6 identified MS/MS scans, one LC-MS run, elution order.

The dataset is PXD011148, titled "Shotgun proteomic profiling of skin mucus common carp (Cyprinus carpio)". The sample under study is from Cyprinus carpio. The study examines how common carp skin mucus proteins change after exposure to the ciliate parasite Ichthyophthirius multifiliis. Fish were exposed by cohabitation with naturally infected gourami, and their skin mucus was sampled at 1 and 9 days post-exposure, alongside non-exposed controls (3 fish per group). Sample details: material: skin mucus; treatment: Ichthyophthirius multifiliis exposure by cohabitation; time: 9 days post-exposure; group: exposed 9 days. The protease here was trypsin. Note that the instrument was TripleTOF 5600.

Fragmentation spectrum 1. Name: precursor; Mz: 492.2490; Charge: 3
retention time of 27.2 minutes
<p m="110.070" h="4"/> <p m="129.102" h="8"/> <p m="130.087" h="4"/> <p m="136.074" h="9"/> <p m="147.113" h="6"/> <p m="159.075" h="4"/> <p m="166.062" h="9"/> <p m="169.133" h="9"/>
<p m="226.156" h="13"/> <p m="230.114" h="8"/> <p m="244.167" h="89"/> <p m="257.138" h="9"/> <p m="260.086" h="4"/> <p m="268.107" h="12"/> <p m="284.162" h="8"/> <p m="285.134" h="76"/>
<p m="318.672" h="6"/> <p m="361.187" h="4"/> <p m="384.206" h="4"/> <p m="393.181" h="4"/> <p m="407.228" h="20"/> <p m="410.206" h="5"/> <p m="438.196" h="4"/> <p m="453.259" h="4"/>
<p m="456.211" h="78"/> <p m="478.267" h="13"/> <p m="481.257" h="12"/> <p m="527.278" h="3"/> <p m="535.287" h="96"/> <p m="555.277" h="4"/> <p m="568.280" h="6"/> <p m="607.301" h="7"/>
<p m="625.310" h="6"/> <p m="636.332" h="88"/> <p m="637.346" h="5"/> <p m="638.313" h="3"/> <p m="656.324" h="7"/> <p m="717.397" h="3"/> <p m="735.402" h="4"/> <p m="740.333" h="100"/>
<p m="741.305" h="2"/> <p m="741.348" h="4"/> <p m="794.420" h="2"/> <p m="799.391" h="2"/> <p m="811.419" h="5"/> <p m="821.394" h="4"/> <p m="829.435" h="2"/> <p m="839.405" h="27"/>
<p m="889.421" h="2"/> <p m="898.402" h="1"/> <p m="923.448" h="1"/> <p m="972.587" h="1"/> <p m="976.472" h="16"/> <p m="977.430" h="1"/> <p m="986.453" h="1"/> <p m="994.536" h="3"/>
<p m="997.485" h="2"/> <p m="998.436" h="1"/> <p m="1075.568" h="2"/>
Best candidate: FHPVSGDVTGAYPK
Estimated probability: 99%
Theoretical neutral mass: 1473.7252 Da
Mass error: -0.0 ppm
Ions assigned:
| m/z | ion |
|---|---|
| 110.070 | immonium H |
| 129.102 | y1-H2O |
| 130.087 | y1-NH3 |
| 136.074 | immonium Y |
| 147.113 | y1 |
| 159.075 | internal TG |
| 226.156 | y2-H2O |
| 230.114 | internal TGA |
| 244.167 | y2 |
| 257.138 | a2 |
| 260.086 | internal SGD |
| 284.162 | internal PVS |
| 285.134 | b2 |
| 318.672 | y6^2 |
| 407.228 | y3 |
| 453.259 | a4 |
| 456.211 | internal PVSGD |
| 478.267 | y4 |
| 481.257 | b4 |
| 535.287 | y5 |
| 555.277 | internal PVSGDV |
| 568.280 | b5 |
| 607.301 | b6-H2O |
| 625.310 | b6 |
| 636.332 | y6 |
| 717.397 | y7-H2O |
| 735.402 | y7 |
| 740.333 | b7 |
| 821.394 | b8-H2O |
| 839.405 | b8 |
| 976.472 | y10-H2O |
| 997.485 | b10 |

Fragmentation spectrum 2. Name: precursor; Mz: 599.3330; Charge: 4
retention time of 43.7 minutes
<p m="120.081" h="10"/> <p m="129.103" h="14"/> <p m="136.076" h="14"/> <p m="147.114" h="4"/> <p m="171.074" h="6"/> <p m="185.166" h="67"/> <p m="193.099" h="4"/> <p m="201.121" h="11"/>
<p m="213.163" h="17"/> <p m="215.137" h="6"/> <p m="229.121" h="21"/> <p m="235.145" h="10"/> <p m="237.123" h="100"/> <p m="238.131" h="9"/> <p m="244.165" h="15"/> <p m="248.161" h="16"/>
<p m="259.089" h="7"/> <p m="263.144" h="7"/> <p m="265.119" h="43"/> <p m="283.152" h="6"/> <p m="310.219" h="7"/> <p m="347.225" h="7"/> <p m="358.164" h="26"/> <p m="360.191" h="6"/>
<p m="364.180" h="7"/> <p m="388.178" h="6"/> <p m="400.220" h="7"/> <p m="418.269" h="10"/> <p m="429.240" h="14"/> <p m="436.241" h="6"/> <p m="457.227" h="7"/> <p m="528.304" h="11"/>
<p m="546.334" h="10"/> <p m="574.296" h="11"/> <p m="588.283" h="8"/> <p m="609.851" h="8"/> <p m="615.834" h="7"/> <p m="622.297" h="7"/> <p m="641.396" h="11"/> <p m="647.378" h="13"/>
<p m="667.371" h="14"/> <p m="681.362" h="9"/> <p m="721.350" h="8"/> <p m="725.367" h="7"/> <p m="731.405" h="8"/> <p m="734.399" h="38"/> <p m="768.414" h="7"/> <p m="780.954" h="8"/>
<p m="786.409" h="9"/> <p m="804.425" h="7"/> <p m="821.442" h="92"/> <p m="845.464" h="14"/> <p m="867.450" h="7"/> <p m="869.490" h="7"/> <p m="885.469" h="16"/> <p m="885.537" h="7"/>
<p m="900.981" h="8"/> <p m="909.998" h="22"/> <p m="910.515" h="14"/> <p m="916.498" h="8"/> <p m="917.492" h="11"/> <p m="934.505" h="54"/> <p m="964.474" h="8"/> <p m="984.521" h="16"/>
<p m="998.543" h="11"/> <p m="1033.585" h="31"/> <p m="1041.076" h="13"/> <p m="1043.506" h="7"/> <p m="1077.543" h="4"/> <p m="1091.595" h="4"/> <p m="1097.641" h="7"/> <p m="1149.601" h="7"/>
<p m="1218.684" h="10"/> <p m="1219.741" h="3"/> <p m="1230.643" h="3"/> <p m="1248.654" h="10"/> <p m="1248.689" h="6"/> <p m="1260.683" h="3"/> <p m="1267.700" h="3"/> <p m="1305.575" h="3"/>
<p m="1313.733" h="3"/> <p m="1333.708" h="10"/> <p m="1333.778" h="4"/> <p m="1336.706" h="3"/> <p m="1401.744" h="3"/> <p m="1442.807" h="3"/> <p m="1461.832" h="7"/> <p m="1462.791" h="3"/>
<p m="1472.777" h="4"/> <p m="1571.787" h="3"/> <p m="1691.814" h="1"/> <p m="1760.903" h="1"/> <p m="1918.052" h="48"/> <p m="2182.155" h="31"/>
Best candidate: VITYVEEVKDGKVISSTQAVTK
Estimated probability: 99%
Theoretical neutral mass: 2393.3054 Da
Mass error: -1.0 ppm
Ions assigned:
| m/z | ion |
|---|---|
| 129.103 | y1-H2O |
| 136.076 | immonium Y |
| 147.114 | y1 |
| 185.166 | a2 |
| 201.121 | y4-NH3^2 |
| 213.163 | b2 |
| 237.123 | internal TY-CO |
| 248.161 | y2 |
| 265.119 | internal TY |
| 347.225 | y3 |
| 358.164 | internal VEE |
| 400.220 | internal VKDG |
| 418.269 | y4 |
| 457.227 | internal VEEV |
| 528.304 | y5-H2O |
| 546.334 | y5 |
| 609.851 | y12^2 |
| 647.378 | y6 |
| 667.371 | y13^2 |
| 681.362 | b12^2 |
| 731.405 | y14^2 |
| 734.399 | y7 |
| 780.954 | y15^2 |
| 804.425 | y8-NH3 |
| 821.442 | y8 |
| 845.464 | y16^2 |
| 900.981 | y17-H2O^2 |
| 909.998 | y17^2 |
| 916.498 | y9-H2O |
| 917.492 | y9-NH3 |
| 934.505 | y9 |
| 1033.585 | y10 |
| 1041.076 | y19^2 |
| 1091.595 | y20^2 |
| 1218.684 | y12 |
| 1333.708 | y13 |
| 1442.807 | b13-H2O |
| 1461.832 | y14 |
| 1918.052 | y18 |
| 2182.155 | y20 |

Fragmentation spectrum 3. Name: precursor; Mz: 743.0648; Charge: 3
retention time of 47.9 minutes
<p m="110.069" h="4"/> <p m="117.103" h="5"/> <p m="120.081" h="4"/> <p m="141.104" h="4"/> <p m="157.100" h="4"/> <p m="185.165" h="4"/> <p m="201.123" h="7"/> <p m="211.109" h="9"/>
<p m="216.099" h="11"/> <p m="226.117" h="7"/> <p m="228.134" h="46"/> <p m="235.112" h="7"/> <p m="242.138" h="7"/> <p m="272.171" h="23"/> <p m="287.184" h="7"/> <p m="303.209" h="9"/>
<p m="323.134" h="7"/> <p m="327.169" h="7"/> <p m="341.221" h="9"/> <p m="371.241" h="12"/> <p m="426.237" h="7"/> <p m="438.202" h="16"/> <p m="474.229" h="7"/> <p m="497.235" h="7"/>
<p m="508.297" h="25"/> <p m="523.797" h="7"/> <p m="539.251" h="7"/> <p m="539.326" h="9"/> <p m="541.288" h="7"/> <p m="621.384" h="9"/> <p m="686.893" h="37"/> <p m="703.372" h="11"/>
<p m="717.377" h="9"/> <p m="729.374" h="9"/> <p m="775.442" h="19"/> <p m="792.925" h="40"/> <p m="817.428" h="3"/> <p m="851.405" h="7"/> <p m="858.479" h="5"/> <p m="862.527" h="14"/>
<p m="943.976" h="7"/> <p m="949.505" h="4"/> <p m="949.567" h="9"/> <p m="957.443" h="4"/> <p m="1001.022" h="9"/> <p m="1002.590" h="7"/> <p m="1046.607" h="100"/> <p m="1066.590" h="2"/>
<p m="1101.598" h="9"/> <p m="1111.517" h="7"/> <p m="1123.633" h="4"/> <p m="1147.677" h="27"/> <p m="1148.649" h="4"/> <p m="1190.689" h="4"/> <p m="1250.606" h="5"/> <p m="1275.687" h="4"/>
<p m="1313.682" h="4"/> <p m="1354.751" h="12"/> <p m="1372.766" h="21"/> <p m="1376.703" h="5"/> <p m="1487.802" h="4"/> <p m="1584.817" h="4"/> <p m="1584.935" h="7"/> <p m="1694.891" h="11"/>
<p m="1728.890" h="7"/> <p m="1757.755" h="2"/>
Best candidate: VQISSQPDPQTPSGALIHVPR
Estimated probability: 99%
Theoretical neutral mass: 2226.1757 Da
Mass error: -1.4 ppm
Ions assigned:
| m/z | ion |
|---|---|
| 110.069 | immonium H |
| 201.123 | internal IS |
| 211.109 | b2-NH3 |
| 216.099 | internal SQ |
| 226.117 | internal QP |
| 228.134 | b2 |
| 272.171 | y2 |
| 327.169 | internal PQT |
| 341.221 | b3 |
| 371.241 | y3 |
| 426.237 | internal PSGAL |
| 438.202 | internal QPDP |
| 508.297 | y4 |
| 621.384 | y5 |
| 686.893 | y13^2 |
| 792.925 | y15^2 |
| 862.527 | y8 |
| 943.976 | y18^2 |
| 949.567 | y9 |
| 1046.607 | y10 |
| 1147.677 | y11 |
| 1354.751 | y13-H2O |
| 1372.766 | y13 |
| 1487.802 | y14 |
| 1694.891 | y16-H2O |

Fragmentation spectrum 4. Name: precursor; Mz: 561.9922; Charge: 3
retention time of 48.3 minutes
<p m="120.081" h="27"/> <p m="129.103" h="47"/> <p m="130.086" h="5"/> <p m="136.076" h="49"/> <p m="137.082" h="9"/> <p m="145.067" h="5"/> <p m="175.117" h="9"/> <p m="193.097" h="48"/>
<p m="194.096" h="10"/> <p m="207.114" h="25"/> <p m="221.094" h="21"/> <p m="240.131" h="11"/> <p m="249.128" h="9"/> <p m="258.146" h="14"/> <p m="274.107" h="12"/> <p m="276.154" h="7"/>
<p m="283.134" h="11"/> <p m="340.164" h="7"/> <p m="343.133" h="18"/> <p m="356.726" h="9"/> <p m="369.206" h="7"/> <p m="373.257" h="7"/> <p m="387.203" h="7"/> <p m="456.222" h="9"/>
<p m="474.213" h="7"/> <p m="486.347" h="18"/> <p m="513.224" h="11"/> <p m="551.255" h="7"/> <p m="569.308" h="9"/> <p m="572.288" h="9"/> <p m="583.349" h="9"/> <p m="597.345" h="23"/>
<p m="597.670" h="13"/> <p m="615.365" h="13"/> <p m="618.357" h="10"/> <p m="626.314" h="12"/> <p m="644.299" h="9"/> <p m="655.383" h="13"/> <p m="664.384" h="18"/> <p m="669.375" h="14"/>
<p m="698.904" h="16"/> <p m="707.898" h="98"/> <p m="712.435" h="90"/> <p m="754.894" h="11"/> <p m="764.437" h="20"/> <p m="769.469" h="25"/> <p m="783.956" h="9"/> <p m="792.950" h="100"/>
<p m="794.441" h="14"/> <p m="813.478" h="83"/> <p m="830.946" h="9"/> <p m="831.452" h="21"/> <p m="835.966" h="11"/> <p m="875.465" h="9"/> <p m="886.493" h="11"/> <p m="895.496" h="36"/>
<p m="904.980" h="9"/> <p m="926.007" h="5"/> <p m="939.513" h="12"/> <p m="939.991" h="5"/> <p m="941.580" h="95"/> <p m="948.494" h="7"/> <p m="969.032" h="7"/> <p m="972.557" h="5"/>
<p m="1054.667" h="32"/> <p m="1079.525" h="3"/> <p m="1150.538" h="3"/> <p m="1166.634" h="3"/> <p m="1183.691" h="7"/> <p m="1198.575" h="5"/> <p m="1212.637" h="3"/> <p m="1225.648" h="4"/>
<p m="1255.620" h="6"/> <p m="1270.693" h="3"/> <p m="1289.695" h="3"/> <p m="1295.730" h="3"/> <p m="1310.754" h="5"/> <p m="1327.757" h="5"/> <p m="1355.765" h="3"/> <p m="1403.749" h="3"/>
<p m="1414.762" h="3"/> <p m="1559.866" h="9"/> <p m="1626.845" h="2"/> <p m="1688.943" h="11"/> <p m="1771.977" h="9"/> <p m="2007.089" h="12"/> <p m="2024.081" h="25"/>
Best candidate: VGISGSEIKTPELVVR
Estimated probability: 99%
Theoretical neutral mass: 1682.9567 Da
Mass error: -1.1 ppm
Ions assigned:
| m/z | ion |
|---|---|
| 129.103 | a2 |
| 175.117 | y1 |
| 258.146 | internal GIS |
| 356.726 | y6^2 |
| 373.257 | y3 |
| 486.347 | y4 |
| 583.349 | y10-H2O^2 |
| 655.383 | y12-H2O^2 |
| 664.384 | y12^2 |
| 698.904 | y13-H2O^2 |
| 707.898 | y13^2 |
| 712.435 | y6 |
| 764.437 | y14^2 |
| 783.956 | y15-H2O^2 |
| 792.950 | y15^2 |
| 813.478 | y7 |
| 941.580 | y8 |
| 1054.667 | y9 |
| 1183.691 | y10 |
| 1310.754 | y12-NH3 |
| 1327.757 | y12 |

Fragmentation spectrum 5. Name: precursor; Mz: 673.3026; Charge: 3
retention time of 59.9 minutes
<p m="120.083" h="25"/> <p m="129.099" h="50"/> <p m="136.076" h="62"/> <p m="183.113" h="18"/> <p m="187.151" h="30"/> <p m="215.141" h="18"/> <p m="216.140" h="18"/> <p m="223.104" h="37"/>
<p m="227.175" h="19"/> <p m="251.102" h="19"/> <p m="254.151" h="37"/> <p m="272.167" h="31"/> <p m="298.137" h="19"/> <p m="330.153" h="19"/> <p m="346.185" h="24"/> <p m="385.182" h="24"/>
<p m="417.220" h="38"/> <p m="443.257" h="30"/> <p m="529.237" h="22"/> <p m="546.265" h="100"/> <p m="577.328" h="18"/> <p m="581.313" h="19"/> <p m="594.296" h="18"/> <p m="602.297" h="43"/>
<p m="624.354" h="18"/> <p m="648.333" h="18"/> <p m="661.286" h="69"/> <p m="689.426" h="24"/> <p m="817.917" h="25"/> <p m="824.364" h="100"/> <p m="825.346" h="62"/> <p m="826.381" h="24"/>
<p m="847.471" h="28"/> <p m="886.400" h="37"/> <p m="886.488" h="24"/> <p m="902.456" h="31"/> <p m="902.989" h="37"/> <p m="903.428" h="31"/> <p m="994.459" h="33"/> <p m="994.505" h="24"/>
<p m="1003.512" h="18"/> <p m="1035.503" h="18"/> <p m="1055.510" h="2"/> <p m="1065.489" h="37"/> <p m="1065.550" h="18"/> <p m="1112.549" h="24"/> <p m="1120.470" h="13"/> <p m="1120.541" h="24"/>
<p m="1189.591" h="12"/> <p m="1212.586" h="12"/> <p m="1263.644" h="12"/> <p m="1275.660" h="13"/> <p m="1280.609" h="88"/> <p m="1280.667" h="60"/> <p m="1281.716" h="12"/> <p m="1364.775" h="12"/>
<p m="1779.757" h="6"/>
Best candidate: SYLGGSDC[+57.0215]IAGIYDEANGR
Estimated probability: 90%
Theoretical neutral mass: 2016.8847 Da
Mass error: +0.6 ppm
Ions assigned:
| m/z | ion |
|---|---|
| 136.076 | immonium Y |
| 223.104 | a2 |
| 251.102 | b2 |
| 346.185 | y3 |
| 417.220 | y4 |
| 529.237 | y5-NH3 |
| 546.265 | y5 |
| 661.286 | y6 |
| 824.364 | y7 |
| 994.459 | y9 |
| 1065.489 | y10 |

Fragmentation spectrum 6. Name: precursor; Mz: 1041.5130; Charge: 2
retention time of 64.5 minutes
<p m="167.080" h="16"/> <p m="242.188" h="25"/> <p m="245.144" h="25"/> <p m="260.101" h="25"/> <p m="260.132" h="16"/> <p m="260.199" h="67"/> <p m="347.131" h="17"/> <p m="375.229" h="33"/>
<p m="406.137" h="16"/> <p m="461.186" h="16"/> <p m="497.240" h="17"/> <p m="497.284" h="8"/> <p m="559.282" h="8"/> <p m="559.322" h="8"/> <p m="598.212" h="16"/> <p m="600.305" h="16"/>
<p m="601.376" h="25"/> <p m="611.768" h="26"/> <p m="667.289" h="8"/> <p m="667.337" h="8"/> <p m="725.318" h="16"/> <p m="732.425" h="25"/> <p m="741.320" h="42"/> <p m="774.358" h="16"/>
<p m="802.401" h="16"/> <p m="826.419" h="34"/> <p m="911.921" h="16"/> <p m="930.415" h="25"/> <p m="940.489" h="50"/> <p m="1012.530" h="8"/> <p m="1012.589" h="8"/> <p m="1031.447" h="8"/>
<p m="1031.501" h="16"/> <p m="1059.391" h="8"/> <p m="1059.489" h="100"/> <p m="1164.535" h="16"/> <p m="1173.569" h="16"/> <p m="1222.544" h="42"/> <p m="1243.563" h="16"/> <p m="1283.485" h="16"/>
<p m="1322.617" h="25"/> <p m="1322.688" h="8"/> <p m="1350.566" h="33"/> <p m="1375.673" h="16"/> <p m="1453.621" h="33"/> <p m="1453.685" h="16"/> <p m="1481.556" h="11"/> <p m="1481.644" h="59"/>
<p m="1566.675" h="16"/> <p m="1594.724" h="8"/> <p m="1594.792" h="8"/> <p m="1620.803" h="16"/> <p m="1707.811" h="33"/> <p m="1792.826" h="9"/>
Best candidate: SDLDRQSQEYQMLLDIK
Estimated probability: 99%
Theoretical neutral mass: 2081.0099 Da
Mass error: +0.7 ppm
Ions assigned:
| m/z | ion |
|---|---|
| 242.188 | y2-H2O |
| 260.199 | y2 |
| 375.229 | y3 |
| 611.768 | b10^2 |
| 667.289 | b11-NH3^2 |
| 732.425 | y6 |
| 741.320 | b12^2 |
| 826.419 | y13^2 |
| 911.921 | b15^2 |
| 930.415 | b8 |
| 940.489 | y15^2 |
| 1059.489 | b9 |
| 1222.544 | b10 |
| 1350.566 | b11 |
| 1481.644 | b12 |
| 1594.724 | b13 |
| 1707.811 | b14 |